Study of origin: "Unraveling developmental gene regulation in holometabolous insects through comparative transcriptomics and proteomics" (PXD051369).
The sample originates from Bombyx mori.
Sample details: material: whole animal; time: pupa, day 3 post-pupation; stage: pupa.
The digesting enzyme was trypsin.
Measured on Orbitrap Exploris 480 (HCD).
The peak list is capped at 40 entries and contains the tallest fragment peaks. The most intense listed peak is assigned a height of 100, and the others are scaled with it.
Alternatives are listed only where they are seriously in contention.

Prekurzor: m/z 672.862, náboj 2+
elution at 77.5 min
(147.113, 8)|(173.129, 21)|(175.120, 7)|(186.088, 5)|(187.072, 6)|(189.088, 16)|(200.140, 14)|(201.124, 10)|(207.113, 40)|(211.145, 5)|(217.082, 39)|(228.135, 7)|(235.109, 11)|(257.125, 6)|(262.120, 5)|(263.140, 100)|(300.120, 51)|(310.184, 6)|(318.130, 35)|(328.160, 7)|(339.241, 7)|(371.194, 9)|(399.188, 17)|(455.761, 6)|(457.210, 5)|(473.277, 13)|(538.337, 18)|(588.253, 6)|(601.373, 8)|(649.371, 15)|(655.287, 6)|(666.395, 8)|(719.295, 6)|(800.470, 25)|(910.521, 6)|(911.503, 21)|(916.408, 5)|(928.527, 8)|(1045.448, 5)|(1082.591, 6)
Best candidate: SETVQGAAKPLPF (99%)
Intensity explained: 70% | Bond coverage: 7 of 12 | Cleavage: one end was not made by the enzyme
Ion assignments:
(147.113, 8) <?>|(173.129, 21) <int(TV-28)>|(175.120, 7) <?>|(186.088, 5) <int(QG)>|(187.072, 6) <?>|(189.088, 16) <a2>|(200.140, 14) <int(AK)>|(201.124, 10) <int(TV)>|(207.113, 40) <?>|(211.145, 5) <int(PL)>|(217.082, 39) <b2>|(228.135, 7) <int(VQ)>|(235.109, 11) <?>|(257.125, 6) <int(QGA)>|(262.120, 5) <?>|(263.140, 100) <y2>|(300.120, 51) <b3-18>|(310.184, 6) <?>|(318.130, 35) <b3>|(328.160, 7) <int(QGAA)>|(339.241, 7) <int(KPL)>|(371.194, 9) <?>|(399.188, 17) <b4-18>|(455.761, 6) <?>|(457.210, 5) <?>|(473.277, 13) <y4>|(538.337, 18) <?>|(588.253, 6) <?>|(601.373, 8) <y5>|(649.371, 15) <?>|(655.287, 6) <?>|(666.395, 8) <?>|(719.295, 6) <?>|(800.470, 25) <y8>|(910.521, 6) <?>|(911.503, 21) <y9-17>|(916.408, 5) <?>|(928.527, 8) <y9>|(1045.448, 5) <?>|(1082.591, 6) <b11>